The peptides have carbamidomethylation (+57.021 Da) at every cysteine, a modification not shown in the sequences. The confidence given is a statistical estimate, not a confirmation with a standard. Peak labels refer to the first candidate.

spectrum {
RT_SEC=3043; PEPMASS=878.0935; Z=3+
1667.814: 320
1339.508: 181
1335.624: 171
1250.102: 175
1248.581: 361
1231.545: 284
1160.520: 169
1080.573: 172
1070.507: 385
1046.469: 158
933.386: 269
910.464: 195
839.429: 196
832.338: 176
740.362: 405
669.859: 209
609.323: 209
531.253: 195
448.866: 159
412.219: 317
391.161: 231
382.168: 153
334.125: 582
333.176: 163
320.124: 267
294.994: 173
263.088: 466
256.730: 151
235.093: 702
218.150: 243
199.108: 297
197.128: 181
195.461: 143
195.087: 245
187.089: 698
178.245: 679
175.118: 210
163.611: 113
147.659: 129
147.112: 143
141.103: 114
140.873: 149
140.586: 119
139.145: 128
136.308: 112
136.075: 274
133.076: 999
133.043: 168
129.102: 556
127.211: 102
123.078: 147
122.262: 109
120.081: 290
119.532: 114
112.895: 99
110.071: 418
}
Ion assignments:
- Imm-F, 120.081
- y1-H2O, 129.102
- Imm-C(cam), 133.043
- Imm-Y, 136.075
- y1, 147.112
- y2, 218.150
- a2, 235.093
- b2, 263.088
- internal GFD, 320.124
- y3, 333.176
- b3, 334.125
- internal AGFD, 391.161
- y5, 609.323
- y6, 740.362
- y7, 839.429
- y8, 910.464
- y9, 1070.507
- y15, 1667.814
Peptide matches: {"MMAAGFDIKPTQSAICAVMLYDAK": "fairly high"}
Modifications: only the fixed ones; Elemental formula: C115H186N28O34S4; Theoretical neutral mass: 2631.2569 Da; Mass error: +0.7 ppm; Matched intensity: 40%; Bonds covered: 11 of 23; Protein: 2-amino-3-ketobutyrate coenzyme A ligase (kbl, A0A2G9II59); Location: 310-333; Order not shown by the fragments: A4-K9, P10-I15, L20-Y21

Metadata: Sample: Prevotella intermedia ATCC 25611 = DSM 20706. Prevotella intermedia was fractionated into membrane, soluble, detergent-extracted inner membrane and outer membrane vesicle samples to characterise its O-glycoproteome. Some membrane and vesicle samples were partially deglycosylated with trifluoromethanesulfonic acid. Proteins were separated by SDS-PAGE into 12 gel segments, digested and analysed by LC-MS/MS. Sample conditions: strain: ATCC 25611. The protease here was trypsin. The instrument was Orbitrap Fusion Lumos.